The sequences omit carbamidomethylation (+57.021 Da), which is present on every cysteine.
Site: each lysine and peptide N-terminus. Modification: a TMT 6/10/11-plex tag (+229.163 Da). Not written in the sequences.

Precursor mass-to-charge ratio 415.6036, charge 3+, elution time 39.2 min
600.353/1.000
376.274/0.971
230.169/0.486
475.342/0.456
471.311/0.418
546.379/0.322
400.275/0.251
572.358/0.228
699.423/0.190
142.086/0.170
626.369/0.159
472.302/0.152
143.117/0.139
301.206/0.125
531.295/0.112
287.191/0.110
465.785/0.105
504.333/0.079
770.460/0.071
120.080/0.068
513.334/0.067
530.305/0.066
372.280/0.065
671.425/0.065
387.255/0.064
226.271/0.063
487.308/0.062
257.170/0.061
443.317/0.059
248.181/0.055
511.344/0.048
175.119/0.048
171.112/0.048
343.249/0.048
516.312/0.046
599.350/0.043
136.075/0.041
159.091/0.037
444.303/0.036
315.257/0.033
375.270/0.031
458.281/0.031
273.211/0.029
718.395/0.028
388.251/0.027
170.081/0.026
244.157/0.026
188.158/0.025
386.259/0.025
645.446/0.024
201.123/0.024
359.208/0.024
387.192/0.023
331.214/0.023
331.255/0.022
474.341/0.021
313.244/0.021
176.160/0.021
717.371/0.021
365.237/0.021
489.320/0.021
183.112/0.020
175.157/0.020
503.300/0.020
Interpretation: GLAEVAVK (confidence 99%)
Molecular formula: C51[13C]8H103N11[15N]2O15; Calculated mass: 1243.7906 Da; Mass error: -1.3 ppm; Explained intensity: 68%; Backbone bonds with an ion: 7 of 7; From protein: Nucleolar complex protein 3 homolog (NOC3L, Q8WTT2); Organism: Homo sapiens; Precursor neutral mass: 1243.789 Da; Order not shown by the fragments: none
Fragment assignments: 143.117 [internal VA-CO] | 171.112 [internal VA] | 230.169 [whole tag] | 287.191 [b1] | 372.280 [a2] | 376.274 [y1] | 400.275 [b2] | 443.317 [a3] | 471.311 [b3] | 475.342 [y2] | 546.379 [y3] | 572.358 [a4] | 600.353 [b4] | 645.446 [y4] | 671.425 [a5] | 699.423 [b5] | 770.460 [b6]

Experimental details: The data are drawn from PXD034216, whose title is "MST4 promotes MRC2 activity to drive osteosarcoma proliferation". The origin of the sample is Homo sapiens. Proteolysis was carried out with trypsin. Note that the data were acquired on Orbitrap Fusion with HCD fragmentation.